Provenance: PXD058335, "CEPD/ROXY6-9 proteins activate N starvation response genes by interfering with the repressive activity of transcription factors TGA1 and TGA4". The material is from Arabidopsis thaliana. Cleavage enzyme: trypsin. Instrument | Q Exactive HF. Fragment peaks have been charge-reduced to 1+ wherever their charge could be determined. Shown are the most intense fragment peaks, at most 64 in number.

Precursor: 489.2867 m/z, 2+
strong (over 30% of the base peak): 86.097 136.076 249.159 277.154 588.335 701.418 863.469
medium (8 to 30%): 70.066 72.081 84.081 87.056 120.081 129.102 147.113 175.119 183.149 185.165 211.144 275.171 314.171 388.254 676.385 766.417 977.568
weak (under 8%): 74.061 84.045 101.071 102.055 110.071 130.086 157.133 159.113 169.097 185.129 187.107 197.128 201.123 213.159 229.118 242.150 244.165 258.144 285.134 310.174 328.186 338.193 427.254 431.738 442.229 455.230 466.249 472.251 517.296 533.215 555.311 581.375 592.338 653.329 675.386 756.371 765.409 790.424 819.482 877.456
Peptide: LYIAELQK
Probability correct: 0.99
PTMs: none
Molecular formula: C46H76N10O13
Calculated monoisotopic mass: 976.5593 Da
Precursor mass error: -0.5 ppm
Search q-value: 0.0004
Interpreted peaks:
147.113  y(1)
275.171  y(2)
388.254  y(3)
517.296  y(4)
588.335  y(5)
701.418  y(6)
277.154  b(2)
129.102  y(1)-H2O
130.086  y(1)-NH3
258.144  y(2)-NH3
249.159  a(2)
977.568  precursor
157.133  int IA-CO
185.129  int IA
242.150  int LQ
314.171  int IAE
427.254  int IAEL
442.229  int AELQ
84.045  imm(E-H2O)
84.081  imm(K-NH3)
86.097  imm(L/I)
101.071  imm(Q)
102.055  imm(E)
136.076  imm(Y)